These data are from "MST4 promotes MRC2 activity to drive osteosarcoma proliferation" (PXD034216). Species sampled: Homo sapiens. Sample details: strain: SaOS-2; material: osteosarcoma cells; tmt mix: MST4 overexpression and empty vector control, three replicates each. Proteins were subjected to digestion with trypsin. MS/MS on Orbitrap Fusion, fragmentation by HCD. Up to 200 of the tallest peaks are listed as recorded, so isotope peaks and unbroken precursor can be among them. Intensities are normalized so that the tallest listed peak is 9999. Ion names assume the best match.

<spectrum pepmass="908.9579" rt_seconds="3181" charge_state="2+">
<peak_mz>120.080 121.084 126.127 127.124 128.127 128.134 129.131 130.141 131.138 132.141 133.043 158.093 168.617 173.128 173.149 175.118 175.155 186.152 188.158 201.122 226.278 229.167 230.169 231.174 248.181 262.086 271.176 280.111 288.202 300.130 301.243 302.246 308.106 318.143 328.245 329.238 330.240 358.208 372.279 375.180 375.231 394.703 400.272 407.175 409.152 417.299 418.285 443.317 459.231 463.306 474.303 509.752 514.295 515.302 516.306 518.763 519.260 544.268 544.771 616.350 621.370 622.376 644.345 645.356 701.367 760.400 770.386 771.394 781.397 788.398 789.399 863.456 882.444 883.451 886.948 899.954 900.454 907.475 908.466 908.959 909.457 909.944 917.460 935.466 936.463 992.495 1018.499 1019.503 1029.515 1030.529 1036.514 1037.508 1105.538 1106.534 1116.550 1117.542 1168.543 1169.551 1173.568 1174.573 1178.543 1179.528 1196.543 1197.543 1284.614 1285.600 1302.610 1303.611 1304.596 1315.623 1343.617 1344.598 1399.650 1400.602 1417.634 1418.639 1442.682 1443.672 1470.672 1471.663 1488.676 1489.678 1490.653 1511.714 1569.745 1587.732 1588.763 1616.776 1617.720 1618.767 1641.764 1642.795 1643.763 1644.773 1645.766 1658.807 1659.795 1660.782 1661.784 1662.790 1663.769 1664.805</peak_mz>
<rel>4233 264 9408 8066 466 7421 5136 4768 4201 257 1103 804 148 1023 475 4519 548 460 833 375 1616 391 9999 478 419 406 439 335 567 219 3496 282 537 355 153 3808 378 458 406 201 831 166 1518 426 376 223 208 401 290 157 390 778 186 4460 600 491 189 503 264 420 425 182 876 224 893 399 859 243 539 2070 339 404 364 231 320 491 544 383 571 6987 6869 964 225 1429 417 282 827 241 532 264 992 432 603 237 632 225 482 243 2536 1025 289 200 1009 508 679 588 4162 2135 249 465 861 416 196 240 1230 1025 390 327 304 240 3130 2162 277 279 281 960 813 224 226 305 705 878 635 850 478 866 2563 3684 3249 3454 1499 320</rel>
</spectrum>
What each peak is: {"175.118": "y1", "288.202": "y2", "375.231": "y3", "474.303": "y4", "621.370": "y5", "781.397": "y6", "882.444": "y7", "1029.515": "y8", "1116.550": "y9", "1173.568": "y10", "1302.610": "y11", "1417.634": "y12", "1488.676": "y13", "329.238": "b1", "400.272": "b2", "515.302": "b3", "644.345": "b4", "701.367": "b5", "788.398": "b6", "935.466": "b7", "1036.514": "b8", "1196.543": "b9", "1343.617": "b10", "1442.682": "b11", "1642.795": "b13", "158.093": "y1-NH3", "271.176": "y2-NH3", "358.208": "y3-NH3", "1284.614": "y11-H2O", "1400.602": "y12-NH3", "1470.672": "y13-H2O", "770.386": "b6-H2O", "917.460": "b7-H2O", "1018.499": "b8-H2O", "1178.543": "b9-H2O", "1511.714": "b12-H2O", "301.243": "a1", "372.279": "a2", "616.350": "a4", "760.400": "a6", "907.475": "a7", "1168.543": "a9", "1315.623": "a10", "899.954": "prec-H2O++", "908.959": "prec++", "173.128": "int(SI-CO)", "201.122": "int(SI)", "262.086": "int(TC[+57.0215])", "280.111": "int(C[+57.0215]F-CO)", "308.106": "int(C[+57.0215]F)", "407.175": "int(C[+57.0215]FV)", "409.152": "int(FTC[+57.0215])", "120.080": "Imm-F", "133.043": "Imm-C(cam)", "230.169": "whole tag", "126.127": "tag reporter", "127.124": "tag reporter", "128.127": "tag reporter", "128.134": "tag reporter", "129.131": "tag reporter", "130.141": "tag reporter", "131.138": "tag reporter", "121.084": "Imm-F iso1", "132.141": "tag reporter iso1", "231.174": "whole tag iso1", "302.246": "a1 iso1", "330.240": "b1 iso1", "516.306": "b3 iso1", "622.376": "y5 iso1", "771.394": "b6-H2O iso1", "789.399": "b6 iso1", "883.451": "y7 iso1", "900.454": "prec-H2O++ iso1", "909.457": "prec++ iso1", "936.463": "b7 iso1", "1019.503": "b8-H2O iso1", "1169.551": "a9 iso1", "1174.573": "y10 iso1", "1197.543": "b9 iso1", "1303.611": "y11 iso1", "1418.639": "y12 iso1", "1471.663": "y13-H2O iso1", "1489.678": "y13 iso1"}
Likeliest peptide: [+229.1629]-VADEGSFTC[+57.0215]FVSIR, almost certain, 99%
Modifications: a TMT 6/10/11-plex tag on the N-terminus and carbamidomethylation on C9
Chemical formula: C77[13C]4H126N19[15N]O25S
Calculated monoisotopic mass: 1815.9028 Da
Precursor mass error: -0.9 ppm
Bond coverage: 13 of 13
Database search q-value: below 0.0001
Protein match: CD276 antigen (CD276, Q5ZPR3)
Order not shown by the fragments: none